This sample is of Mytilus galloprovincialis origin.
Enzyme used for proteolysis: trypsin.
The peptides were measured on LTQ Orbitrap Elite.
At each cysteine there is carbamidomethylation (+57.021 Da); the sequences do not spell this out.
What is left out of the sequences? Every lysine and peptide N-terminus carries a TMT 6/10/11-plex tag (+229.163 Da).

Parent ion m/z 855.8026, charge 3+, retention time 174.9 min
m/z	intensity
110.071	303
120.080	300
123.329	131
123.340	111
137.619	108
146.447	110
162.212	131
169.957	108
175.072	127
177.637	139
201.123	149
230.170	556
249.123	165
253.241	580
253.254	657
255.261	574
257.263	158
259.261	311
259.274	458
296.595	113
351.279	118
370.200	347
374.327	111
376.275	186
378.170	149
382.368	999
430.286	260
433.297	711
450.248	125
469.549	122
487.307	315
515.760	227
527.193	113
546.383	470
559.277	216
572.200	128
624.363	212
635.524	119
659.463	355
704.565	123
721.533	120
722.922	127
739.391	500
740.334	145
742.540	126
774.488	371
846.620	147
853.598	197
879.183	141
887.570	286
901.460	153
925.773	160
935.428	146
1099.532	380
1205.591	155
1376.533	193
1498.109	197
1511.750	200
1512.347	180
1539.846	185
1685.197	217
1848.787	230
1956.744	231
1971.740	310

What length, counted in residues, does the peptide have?
It has 20 residues.

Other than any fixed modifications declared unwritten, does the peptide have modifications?
No reportable modification.

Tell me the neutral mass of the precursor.
Result 2564.386 Da; calc: (m/z − 1.00728) × 3.

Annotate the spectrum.
y(1) +K (376.275), y(2) +G (433.297), y(3) +L (546.383), y(4) +I (659.463), y(5) +D (774.488), y(6) +I (887.570), b(2) +SL (430.286), b(3) +G (487.307), b(4) +H (624.363), b(5) +D (739.391), b(5)^2+ (370.200), b(8)^2+ +YAG (515.760), b(9)^2+ +S (559.277), b(9)-H2O (1099.532), H immonium (110.071), F immonium (120.080), whole tag (230.170)

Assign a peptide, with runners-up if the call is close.
SLGHDYAGSATFELIDILGK (99%)

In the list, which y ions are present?
y1, y2, y3, y4, y5 and y6.

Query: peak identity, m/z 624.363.
That's b(4) at m/z 624.363, in other words the first 4 residues (SLGH), charge 1+.